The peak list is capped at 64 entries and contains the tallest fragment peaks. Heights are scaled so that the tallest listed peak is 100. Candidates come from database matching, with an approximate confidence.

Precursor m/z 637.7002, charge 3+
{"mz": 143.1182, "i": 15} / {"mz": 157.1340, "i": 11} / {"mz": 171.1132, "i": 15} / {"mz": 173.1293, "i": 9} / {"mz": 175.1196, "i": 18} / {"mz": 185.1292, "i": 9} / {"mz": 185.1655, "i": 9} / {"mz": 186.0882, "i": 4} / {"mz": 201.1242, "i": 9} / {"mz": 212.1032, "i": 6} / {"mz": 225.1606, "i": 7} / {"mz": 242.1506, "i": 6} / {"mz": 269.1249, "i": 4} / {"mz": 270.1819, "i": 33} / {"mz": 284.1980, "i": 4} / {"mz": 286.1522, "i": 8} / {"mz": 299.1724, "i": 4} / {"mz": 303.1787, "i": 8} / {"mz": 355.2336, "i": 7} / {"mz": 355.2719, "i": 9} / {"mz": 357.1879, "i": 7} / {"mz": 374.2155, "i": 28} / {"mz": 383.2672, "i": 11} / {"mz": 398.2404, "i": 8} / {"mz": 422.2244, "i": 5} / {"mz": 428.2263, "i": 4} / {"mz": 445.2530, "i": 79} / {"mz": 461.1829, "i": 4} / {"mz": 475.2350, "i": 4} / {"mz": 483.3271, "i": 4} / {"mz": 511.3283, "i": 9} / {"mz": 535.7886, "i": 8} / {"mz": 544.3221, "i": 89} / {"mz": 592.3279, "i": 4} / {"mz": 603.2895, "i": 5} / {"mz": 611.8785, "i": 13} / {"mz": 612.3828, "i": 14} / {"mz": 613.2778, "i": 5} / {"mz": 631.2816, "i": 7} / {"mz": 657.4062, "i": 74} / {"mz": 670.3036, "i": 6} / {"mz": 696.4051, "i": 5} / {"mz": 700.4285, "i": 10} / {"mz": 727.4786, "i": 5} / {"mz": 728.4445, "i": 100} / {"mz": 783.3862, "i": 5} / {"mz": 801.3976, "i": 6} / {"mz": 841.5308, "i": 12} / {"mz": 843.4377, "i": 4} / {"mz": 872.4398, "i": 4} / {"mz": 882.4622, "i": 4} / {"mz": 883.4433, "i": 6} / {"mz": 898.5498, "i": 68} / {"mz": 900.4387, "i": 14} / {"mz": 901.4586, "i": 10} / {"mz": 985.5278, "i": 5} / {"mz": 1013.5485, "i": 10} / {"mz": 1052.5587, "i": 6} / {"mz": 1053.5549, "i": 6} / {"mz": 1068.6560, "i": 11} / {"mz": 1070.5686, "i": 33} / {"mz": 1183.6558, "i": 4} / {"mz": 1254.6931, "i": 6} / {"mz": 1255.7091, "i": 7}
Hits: {"LGVIGAGQM(+15.99)GLGIALVAAQR": 0.99}
Mods: oxidation on M9 | Formula: C83H147N25O24S | Monoisotopic mass: 1910.0772 Da | Share of listed intensity explained: 79% | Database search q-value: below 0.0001 | From protein: 3-hydroxybutyryl-CoA dehydrogenase (FUG_LOCUS104036, A0A2H3FLK2) | Precursor neutral mass: 1910.079 Da | Stretches of unproven order: L1-G2, G5-A6, G7-Q8, G10-L11
Assigned peaks: 143.1182 -> a2; 157.1340 -> internal IA-28; 171.1132 -> b2; 175.1196 -> y1; 185.1292 -> internal IA; 186.0882 -> internal GQ; 242.1506 -> internal IGA; 270.1819 -> b3; 284.1980 -> internal LGI; 286.1522 -> y2-17; 299.1724 -> internal IGAG; 303.1787 -> y2; 355.2336 -> internal LGIA; 355.2719 -> a4; 357.1879 -> y3-17; 374.2155 -> y3; 383.2672 -> b4; 428.2263 -> y4-17; 445.2530 -> y4; 483.3271 -> a6; 511.3283 -> b6; 544.3221 -> y5; 657.4062 -> y6; 696.4051 -> b8; 728.4445 -> y7; 841.5308 -> y8; 843.4377 -> b9; 883.4433 -> b10-17; 898.5498 -> y9; 1013.5485 -> b11; 1052.5587 -> b12-18; 1053.5549 -> b12-18 isotope; 1068.6560 -> y11; 1070.5686 -> b12; 1183.6558 -> b13; 1254.6931 -> b14

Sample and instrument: The analysed material came from Fusarium graminearum. Experimental condition: extract: stress granule-enriched fraction. The proteins underwent trypsin digestion. Instrument | Q Exactive.